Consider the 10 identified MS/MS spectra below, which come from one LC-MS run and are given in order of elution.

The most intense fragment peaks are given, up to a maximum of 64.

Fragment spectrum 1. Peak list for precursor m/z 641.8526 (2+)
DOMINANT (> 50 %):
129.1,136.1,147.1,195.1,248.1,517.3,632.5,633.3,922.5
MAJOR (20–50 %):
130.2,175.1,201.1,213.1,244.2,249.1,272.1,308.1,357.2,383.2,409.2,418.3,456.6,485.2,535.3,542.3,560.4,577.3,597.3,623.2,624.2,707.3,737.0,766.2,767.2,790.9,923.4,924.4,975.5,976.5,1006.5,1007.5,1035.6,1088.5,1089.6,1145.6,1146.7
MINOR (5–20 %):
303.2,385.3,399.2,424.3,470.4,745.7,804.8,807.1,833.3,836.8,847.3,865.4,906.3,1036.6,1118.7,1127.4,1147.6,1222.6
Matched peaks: 129.1 is y1-H2O; 147.1 is y1; 195.1 is b2; 248.1 is y2; 308.1 is b3; 409.2 is b4; 418.3 is y4; 517.3 is y5; 766.2 is b7; 865.4 is b8; 922.5 is b9; 923.4 is b9 13C; 975.5 is y9; 976.5 is y9 13C; 1035.6 is b10; 1036.6 is b10 13C; 1088.5 is y10; 1089.6 is y10 13C; 1118.7 is b11-H2O; 1127.4 is y11-H2O; 1145.6 is y11
Likeliest peptide: HGLTEIDVGITK, 0.99
Matched intensity: 39%
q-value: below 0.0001
Observed mass: 1281.691 Da
Order not fixed by the main ion series: E5-D7

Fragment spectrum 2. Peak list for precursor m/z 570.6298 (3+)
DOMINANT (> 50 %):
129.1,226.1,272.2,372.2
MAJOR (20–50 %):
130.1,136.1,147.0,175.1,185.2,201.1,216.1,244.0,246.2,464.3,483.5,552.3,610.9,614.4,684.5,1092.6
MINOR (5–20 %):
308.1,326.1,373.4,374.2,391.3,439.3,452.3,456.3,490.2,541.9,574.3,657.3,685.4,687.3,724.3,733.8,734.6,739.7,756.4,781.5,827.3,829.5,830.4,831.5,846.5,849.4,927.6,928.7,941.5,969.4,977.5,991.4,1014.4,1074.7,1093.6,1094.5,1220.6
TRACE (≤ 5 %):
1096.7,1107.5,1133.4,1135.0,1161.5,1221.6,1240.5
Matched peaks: 129.1 is y1-H2O; 147.0 is y1; 216.1 is a2; 226.1 is b2-H2O; 244.0 is b2; 326.1 is b3-NH3; 372.2 is y3; 373.4 is y3 13C; 490.2 is b4; 610.9 is y10++; 614.4 is y5; 684.5 is y11++; 733.8 is y12++; 830.4 is y7; 977.5 is y8; 1092.6 is y9; 1093.6 is y9 13C; 1220.6 is y10; 1221.6 is y10 13C
Likeliest peptide: NEVFKDFSELEPKK, 0.99
Matched intensity: 45%
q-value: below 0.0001
Observed mass: 1708.868 Da
Order not fixed by the main ion series: N1-E2, S8-E9, L10-E11, P12-K13

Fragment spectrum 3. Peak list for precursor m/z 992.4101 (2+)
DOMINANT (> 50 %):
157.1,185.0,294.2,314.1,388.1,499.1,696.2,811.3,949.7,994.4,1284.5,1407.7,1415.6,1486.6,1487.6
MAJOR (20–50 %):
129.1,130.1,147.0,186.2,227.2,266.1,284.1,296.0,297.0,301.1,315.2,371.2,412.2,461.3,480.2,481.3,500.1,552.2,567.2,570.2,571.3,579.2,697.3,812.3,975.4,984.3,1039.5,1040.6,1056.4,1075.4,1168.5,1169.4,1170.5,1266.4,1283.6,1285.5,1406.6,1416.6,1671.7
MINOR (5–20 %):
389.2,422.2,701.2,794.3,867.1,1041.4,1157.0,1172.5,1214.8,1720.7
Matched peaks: 129.1 is y1-H2O; 147.0 is y1; 157.1 is a2; 185.0 is b2; 294.2 is y2; 296.0 is b3-H2O; 314.1 is b3; 371.2 is b4; 480.2 is y4; 499.1 is b5; 552.2 is b6-H2O; 567.2 is y5; 570.2 is b6; 696.2 is y6; 697.3 is y6 13C; 701.2 is b7; 794.3 is y7-NH3; 811.3 is y7; 812.3 is y7 13C; 984.3 is precursor-NH3++; 1039.5 is y9; 1056.4 is b10-H2O; 1168.5 is y10; 1266.4 is y11-NH3; 1283.6 is y11
Likeliest peptide: SPEGQAMDEEVDESGEFK, 0.99
Matched intensity: 42%
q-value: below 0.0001
From protein: LOC100037176 protein (LOC100037176, A2VD69)
Location: 151-168
Observed mass: 1982.806 Da
Order not fixed by the main ion series: S1-P2, E10-V11, G15-E16

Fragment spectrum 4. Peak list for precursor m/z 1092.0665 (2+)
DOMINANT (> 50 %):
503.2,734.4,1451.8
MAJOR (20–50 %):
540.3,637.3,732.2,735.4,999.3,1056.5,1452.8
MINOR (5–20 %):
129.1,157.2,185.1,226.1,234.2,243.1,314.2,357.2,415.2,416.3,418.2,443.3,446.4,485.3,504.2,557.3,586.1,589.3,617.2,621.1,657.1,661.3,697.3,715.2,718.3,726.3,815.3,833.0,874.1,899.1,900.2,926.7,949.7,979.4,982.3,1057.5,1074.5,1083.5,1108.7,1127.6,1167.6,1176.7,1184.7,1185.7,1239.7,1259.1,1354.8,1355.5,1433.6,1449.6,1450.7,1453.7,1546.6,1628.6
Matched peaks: 129.1 is y1-H2O; 418.2 is a4; 443.3 is y4; 446.4 is b4; 485.3 is b5-H2O; 503.2 is b5; 504.2 is b5 13C; 540.3 is y5; 586.1 is b6-H2O; 637.3 is y6; 715.2 is b7-NH3; 726.3 is y15++; 732.2 is b7; 734.4 is y7; 735.4 is y7 13C; 982.3 is b10-NH3; 1056.5 is y11; 1057.5 is y11 13C; 1127.6 is b11; 1167.6 is b12-NH3 or y12-NH3; 1184.7 is y12 or b12; 1354.8 is y14; 1449.6 is b15; 1450.7 is b15 13C; 1451.8 is y15; 1452.8 is y15 13C; 1546.6 is b16
Likeliest peptide: APNYGTQPGLQGPPAPPPPAQK, 0.99
Matched intensity: 66%
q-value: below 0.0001
Observed mass: 2182.118 Da
Order not fixed by the main ion series: A1-Y4, T6-Q7, G9-Q11, G12-A15, P19-K22

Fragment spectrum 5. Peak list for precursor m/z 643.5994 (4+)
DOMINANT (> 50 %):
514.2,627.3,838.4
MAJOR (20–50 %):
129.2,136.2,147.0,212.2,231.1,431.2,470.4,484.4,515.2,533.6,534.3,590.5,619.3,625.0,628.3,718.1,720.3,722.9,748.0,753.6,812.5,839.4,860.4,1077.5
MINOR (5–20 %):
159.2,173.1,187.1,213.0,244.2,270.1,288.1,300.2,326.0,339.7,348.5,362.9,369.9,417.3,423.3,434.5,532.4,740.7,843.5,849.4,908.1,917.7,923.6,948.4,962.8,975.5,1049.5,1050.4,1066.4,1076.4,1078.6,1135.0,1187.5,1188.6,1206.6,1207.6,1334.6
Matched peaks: 129.2 is y1-H2O; 147.0 is y1; 159.2 is y3++; 270.1 is b2; 300.2 is y3-NH3; 362.9 is b6++; 484.4 is b9++; 590.5 is b11++; 625.0 is b12-H2O++; 720.3 is y7; 748.0 is b14++; 753.6 is y14++; 812.5 is b15++; 843.5 is y16-H2O++; 849.4 is y8; 948.4 is y9; 1049.5 is b10-NH3; 1066.4 is b10; 1077.5 is y10; 1078.6 is y10 13C; 1188.6 is y11-H2O; 1206.6 is y11; 1207.6 is y11 13C
Likeliest peptide: LRESTHSGVVLSVEEVEAGFKGLK, 0.99
Matched intensity: 33%
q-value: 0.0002
From protein: Eukaryotic translation initiation factor 4E nuclear import factor 1 S homeolog isoform X1 (eif4enif1.S, A0A8J1LRY4)
Location: 447-470
Observed mass: 2570.368 Da
Order not fixed by the main ion series: L1-R2, E3-H6, S7-V9, S12-V13, A18-K21, G22-L23

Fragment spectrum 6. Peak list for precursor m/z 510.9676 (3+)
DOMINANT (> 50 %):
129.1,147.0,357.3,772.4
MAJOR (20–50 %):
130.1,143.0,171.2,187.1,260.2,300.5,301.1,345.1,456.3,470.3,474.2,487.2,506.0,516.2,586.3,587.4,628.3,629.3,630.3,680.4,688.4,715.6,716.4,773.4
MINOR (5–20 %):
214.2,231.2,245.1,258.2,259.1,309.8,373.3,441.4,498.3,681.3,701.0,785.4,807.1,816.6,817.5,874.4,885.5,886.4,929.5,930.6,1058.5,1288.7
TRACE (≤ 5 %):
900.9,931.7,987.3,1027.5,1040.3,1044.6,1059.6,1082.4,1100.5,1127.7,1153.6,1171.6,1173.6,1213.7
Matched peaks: 129.1 is y1-H2O; 147.0 is y1; 187.1 is y3++; 258.2 is b2-H2O or b4-H2O++; 260.2 is y2; 373.3 is y3; 470.3 is y4-NH3; 487.2 is y4; 516.2 is b4-NH3; 586.3 is y5; 628.3 is y11++ or b5-H2O; 629.3 is b5-NH3; 715.6 is y6; 716.4 is y6 13C; 772.4 is y7; 773.4 is y7 13C; 816.6 is b7; 885.5 is y8; 886.4 is y8 13C; 1027.5 is b9-NH3; 1044.6 is b9; 1127.7 is y10
Likeliest peptide: QFKEILGEVNLLK, 0.99
Matched intensity: 47%
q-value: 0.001
Observed mass: 1529.881 Da
Order not fixed by the main ion series: Q1-K3, E4-I5

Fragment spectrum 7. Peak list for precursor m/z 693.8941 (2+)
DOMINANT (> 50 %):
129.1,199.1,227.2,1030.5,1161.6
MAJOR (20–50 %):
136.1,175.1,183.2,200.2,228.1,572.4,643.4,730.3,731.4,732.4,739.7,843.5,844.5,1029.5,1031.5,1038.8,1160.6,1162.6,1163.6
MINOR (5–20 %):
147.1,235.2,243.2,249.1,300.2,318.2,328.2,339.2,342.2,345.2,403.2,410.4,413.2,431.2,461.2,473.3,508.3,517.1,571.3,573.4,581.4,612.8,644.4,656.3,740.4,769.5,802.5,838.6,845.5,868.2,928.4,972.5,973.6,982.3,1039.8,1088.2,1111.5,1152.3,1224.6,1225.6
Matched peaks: 175.1 is y1; 199.1 is a2; 227.2 is b2; 328.2 is y3-NH3; 345.2 is y3; 473.3 is y4; 572.4 is y5; 643.4 is y6; 730.3 is y7; 843.5 is y8; 972.5 is y9; 1029.5 is y10; 1160.6 is y11
Likeliest peptide: LLMGELSAVQGIR, 0.99
Matched intensity: 31%
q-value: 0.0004
Observed mass: 1385.774 Da
Order not fixed by the main ion series: G11-I12

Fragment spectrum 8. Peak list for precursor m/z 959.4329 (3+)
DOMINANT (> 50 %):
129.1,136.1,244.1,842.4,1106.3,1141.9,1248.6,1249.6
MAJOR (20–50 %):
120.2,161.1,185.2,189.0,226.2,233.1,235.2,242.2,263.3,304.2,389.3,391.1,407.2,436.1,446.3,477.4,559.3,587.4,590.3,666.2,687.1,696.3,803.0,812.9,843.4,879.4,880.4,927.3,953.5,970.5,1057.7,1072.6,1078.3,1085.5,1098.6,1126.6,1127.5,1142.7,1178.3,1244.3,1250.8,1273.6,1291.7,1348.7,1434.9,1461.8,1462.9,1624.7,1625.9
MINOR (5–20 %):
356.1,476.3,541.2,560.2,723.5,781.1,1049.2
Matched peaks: 129.1 is y1-H2O; 136.1 is immonium Y; 161.1 is a2; 189.0 is b2; 304.2 is b3; 389.3 is y3; 391.1 is b4; 446.3 is y4; 559.3 is y5; 666.2 is b7; 812.9 is y13++; 842.4 is y7; 927.3 is y15++; 970.5 is y8; 1049.2 is y17++; 1085.5 is y9; 1106.3 is y19++; 1141.9 is y20++; 1248.6 is y10; 1461.8 is y12; 1624.7 is y13; 1625.9 is y13 13C
Likeliest peptide: GMDSGFAGGEDEVYNVYDQPWLGNKK, 0.99
Matched intensity: 43%
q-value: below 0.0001
Observed mass: 2875.277 Da
Order not fixed by the main ion series: G1-M2, G5-F6, E10-D11, E12-V13, N15-V16, P20-W21, N24-K26

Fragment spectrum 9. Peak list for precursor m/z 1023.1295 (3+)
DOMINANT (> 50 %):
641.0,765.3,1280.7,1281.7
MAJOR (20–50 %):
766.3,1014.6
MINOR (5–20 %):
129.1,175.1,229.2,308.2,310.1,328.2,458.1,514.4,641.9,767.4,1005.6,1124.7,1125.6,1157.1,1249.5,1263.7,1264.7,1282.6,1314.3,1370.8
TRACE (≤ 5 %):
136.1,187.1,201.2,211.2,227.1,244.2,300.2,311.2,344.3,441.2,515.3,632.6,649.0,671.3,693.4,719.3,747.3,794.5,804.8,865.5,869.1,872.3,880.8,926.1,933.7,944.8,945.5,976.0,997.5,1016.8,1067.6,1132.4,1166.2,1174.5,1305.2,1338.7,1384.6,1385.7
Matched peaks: 136.1 is immonium Y; 175.1 is y1; 201.2 is a2; 211.2 is b2-H2O; 229.2 is b2; 300.2 is a3; 310.1 is b3-H2O; 441.2 is b4; 671.3 is y5; 1005.6 is y16++; 1132.4 is y9; 1157.1 is y19++; 1280.7 is b22++; 1314.3 is y22++; 1370.8 is y23++; 1384.6 is y11; 1385.7 is y11 13C
Likeliest peptide: (+42.01)-VSVINTVDTSHEDMIHDAQM(+15.99)DYYGIR, 0.90
Matched intensity: 24%
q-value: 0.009
Observed mass: 3066.367 Da
Order not fixed by the main ion series: V1-S2, N5-V7, D8-S10, H11-I15, H16-D17, A18-D21, Y23-I25

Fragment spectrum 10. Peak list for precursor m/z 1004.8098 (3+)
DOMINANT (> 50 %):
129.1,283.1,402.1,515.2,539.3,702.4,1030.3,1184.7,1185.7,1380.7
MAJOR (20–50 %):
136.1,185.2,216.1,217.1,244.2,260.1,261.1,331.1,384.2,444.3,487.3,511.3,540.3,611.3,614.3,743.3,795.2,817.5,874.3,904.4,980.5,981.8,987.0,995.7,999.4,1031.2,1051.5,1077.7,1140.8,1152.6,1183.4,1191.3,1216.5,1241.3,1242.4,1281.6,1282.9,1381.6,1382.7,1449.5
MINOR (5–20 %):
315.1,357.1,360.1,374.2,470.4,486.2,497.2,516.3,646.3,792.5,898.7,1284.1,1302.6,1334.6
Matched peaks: 136.1 is immonium Y; 260.1 is b3; 331.1 is b4; 402.1 is b5; 487.3 is a6; 497.2 is b6-H2O; 515.2 is b6; 516.3 is b6 13C; 539.3 is y5; 540.3 is y5 13C; 614.3 is b7; 702.4 is y6; 743.3 is b8; 817.5 is y7; 904.4 is y8; 981.8 is b19++; 1051.5 is y9; 1152.6 is y10; 1191.3 is y21-H2O++; 1281.6 is y11; 1334.6 is b25++; 1380.7 is y12; 1381.6 is y12 13C
Likeliest peptide: SGDAAIVEM(+15.99)IPGKPM(+15.99)CVETFSDYPPLGR, 0.95
Matched intensity: 39%
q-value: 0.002
Observed mass: 3011.408 Da
Order not fixed by the main ion series: S1-D3, M9-C16, L26-R28

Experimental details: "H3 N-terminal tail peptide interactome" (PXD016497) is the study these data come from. The origin of the sample is Xenopus laevis. Recorded for this sample: material: egg extract; extract: biotinylated H3.3 N-terminal tail peptide pull-down, streptavidin beads. Protease: trypsin. The spectra come from Orbitrap Fusion, and fragmentation was by HCD. Low-resolution MS/MS; allow 0.5 m/z on fragment masses.